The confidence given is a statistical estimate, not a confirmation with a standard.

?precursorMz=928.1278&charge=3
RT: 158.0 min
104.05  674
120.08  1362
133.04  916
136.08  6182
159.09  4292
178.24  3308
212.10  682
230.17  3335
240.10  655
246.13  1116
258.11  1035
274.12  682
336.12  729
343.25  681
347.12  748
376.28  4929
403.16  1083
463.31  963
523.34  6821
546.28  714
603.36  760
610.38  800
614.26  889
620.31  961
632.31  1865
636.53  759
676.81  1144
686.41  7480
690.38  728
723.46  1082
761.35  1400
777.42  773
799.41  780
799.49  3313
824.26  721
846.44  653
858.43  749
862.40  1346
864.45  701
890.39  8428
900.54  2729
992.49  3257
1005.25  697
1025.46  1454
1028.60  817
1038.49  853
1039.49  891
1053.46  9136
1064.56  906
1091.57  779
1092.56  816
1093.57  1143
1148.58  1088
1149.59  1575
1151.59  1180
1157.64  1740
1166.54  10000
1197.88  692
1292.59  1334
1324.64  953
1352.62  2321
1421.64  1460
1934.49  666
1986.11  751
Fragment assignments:
m/z 376.28: y1 +K[+229.1629]
m/z 523.34: y2 +F
m/z 686.41: y3 +Y
m/z 799.49: y4 +L
m/z 900.54: y5 +T
m/z 1028.60: y6 +Q
m/z 1157.64: y7 +E
m/z 632.31: b4
m/z 761.35: b5 +E
m/z 890.39: b6 +E
m/z 1053.46: b7 +Y
m/z 1166.54: b8 +L
m/z 1352.62: b9 +W
m/z 862.40: a6
m/z 1025.46: a7
m/z 240.10: internal-EQ-H2O
m/z 246.13: internal-C[+57.0215]I-CO
m/z 258.11: internal-EQ
m/z 274.12: internal-C[+57.0215]I
m/z 347.12: internal-WC[+57.0215]
m/z 403.16: internal-C[+57.0215]IE
m/z 120.08: imm(F)
m/z 133.04: imm(C(cam))
m/z 136.08: imm(Y)
m/z 159.09: imm(W)
m/z 230.17: intact tag
Possible peptides:
  [+229.1629]-GETDEEYLWC[+57.0215]IEQTLYFK[+229.1629]	0.99
Mods: a TMT 6/10/11-plex tag on the N-terminus, carbamidomethylation on C10 and a TMT 6/10/11-plex tag on K18; Monoisotopic mass: 2781.3613 Da; Matched intensity: 69%; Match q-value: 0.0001; Protein match: S-adenosyl-L-homocysteine hydrolase NAD binding domain-containing protein (AHCY, A0ABI7Z0G6); Precursor neutral mass: 2781.362 Da

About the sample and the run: The analysed material came from Felis catus. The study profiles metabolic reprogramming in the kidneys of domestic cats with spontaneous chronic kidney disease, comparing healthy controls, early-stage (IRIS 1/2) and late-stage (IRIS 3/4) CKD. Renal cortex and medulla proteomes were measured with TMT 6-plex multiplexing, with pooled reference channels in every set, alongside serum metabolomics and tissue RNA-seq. Experimental condition: material: kidney medulla. Enzyme: trypsin. Recorded on Orbitrap Fusion Lumos.